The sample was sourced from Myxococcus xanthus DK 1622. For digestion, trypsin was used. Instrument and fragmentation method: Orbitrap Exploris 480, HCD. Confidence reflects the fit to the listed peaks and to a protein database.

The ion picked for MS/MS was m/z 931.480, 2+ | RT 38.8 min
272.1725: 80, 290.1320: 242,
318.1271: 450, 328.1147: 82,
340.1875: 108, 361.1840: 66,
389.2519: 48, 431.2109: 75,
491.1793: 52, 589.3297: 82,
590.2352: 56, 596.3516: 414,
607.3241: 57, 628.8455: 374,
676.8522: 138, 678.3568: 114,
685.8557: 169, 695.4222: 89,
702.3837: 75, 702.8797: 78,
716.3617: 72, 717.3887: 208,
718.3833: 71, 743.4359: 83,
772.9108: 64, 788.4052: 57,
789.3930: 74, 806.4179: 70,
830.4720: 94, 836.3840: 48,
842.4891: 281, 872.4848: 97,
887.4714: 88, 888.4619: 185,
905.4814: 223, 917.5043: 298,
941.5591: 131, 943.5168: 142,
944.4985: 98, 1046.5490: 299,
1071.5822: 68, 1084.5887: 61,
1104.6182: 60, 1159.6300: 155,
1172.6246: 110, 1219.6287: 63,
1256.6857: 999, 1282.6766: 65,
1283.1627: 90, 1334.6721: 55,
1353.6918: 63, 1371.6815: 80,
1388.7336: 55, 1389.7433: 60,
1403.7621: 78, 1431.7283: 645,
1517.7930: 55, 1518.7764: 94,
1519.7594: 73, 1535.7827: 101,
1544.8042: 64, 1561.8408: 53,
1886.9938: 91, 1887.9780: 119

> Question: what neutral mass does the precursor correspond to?
1860.945 Da, where the mass equals 2 times (m/z − 1.00728).

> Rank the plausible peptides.
MWLPDDYVFVPQVPR (0.90)

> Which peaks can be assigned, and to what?
1431.7283 y12
318.1271 b2
596.3516 y5
842.4891 y7
290.1320 a2
941.5591 y8
695.4222 y6
328.1147 int PDD
272.1725 y2
431.2109 b3
716.3617 y12(2+)
772.9108 y13(2+)
1544.8042 y13
1104.6182 y9
1334.6721 y11
491.1793 int PDDY

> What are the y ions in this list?
y2, y5, y6, y7, y8, y9, y11, y12 and y13.

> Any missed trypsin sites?
There are none.

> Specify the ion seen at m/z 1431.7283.
At m/z 1431.7283 the ion is y12, which denotes the last 12 residues (PDDYVFVPQVPR), charge 1+.